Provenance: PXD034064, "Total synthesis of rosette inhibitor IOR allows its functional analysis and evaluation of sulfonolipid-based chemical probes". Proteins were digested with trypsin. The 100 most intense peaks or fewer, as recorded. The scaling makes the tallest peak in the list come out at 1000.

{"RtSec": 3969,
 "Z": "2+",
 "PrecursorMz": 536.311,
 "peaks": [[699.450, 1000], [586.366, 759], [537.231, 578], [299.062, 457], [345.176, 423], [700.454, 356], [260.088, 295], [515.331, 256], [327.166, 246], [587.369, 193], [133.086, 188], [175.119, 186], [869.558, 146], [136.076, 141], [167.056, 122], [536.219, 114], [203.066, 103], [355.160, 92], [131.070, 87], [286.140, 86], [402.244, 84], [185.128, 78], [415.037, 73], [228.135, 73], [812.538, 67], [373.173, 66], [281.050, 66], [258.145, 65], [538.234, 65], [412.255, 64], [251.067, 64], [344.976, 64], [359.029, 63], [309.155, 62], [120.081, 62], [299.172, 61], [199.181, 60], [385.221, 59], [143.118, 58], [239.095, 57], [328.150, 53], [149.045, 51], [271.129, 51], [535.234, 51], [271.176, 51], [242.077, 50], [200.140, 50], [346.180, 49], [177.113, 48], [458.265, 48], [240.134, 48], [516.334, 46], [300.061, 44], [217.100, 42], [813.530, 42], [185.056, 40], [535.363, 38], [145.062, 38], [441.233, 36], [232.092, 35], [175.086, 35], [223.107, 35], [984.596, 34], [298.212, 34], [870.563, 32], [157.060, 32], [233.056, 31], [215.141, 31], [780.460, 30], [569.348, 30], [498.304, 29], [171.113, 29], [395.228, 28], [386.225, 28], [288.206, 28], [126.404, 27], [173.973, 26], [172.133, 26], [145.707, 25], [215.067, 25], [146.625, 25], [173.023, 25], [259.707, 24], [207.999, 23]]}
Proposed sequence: SN(+0.98)GIIALNIR
Probability: 0.99
PTMs: deamidation on N2
Chemical formula: C46H82N14O15
Matched intensity: 58%
Bond coverage: 9 of 9
From protein: DNA gyrase subunit A (gyrA, A0A918UL04)
Organism: Echinicola pacifica
Residues the ladder does not order: none
Matched peaks: 143.118 (int(GI-CO)) | 171.113 (int(GI)) | 175.119 (y1) | 185.056 (b2-H2O) | 185.128 (int(IA)) | 200.140 (int(LN-CO)) | 203.066 (b2) | 228.135 (int(LN)) | 232.092 (a3) | 242.077 (b3-H2O) | 260.088 (b3) | 271.176 (y2-NH3) | 286.140 (int(N(+0.98)GI)) | 288.206 (y2) | 298.212 (int(IIA)) | 299.172 (int(ALN)) | 345.176 (a4) | 346.180 (a4+i) | 355.160 (b4-H2O) | 373.173 (b4) | 385.221 (y3-NH3) | 386.225 (y3-NH3+i) | 402.244 (y3) | 412.255 (int(IALN)) | 498.304 (y4-NH3) | 515.331 (y4) | 516.334 (y4+i) | 569.348 (y5-NH3) | 586.366 (y5) | 587.369 (y5+i) | 699.450 (y6) | 700.454 (y6+i) | 812.538 (y7) | 869.558 (y8) | 870.563 (y8+i) | 984.596 (y9)